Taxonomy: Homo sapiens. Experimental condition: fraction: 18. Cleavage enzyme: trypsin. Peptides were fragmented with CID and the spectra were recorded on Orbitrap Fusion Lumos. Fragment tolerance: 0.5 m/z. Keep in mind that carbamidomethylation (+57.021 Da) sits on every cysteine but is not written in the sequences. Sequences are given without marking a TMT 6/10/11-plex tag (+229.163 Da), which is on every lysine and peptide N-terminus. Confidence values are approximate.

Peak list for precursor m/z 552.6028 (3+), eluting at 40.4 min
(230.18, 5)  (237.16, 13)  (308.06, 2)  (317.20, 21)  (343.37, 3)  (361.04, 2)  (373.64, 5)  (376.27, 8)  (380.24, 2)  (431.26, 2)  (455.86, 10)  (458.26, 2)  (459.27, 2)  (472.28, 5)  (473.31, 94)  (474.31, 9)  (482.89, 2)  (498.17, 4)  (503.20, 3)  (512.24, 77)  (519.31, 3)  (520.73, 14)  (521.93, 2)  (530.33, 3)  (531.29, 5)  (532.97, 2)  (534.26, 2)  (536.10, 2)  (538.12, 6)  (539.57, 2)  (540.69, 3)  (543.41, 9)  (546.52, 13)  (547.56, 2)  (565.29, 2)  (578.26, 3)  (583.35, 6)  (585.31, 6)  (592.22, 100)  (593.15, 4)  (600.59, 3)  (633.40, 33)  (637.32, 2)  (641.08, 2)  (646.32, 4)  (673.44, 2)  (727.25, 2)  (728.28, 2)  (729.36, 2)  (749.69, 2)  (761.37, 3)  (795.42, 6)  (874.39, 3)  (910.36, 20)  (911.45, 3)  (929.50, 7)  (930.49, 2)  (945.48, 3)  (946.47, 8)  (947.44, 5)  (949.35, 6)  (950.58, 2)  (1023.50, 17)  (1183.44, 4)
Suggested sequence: CCSSADICPK (firm, 99%)
Formula: C61[13C]8H116N16[15N]2O22S3
Monoisotopic mass: 1654.7883 Da
Explained intensity: 73%
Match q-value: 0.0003
Protein match: DNA primase small subunit (PRIM1, P49642)
Position in protein: 121-130
Taxon: Homo sapiens
Precursor neutral mass: 1654.787 Da
Ion assignments: y2^2 = 237.16, y3^2 = 317.20, y1 = 376.27, b6^2 = 455.86, y2 = 473.31, y2 13C = 474.31, b7-18^2 = 503.20, b7^2 = 512.24, prec-18^3 = 546.52, b8-18^2 = 583.35, b8^2 = 592.22, y3 = 633.40, b3 = 637.32, b5 = 795.42, b6 = 910.36, b6 13C = 911.45, b7 = 1023.50, b8 = 1183.44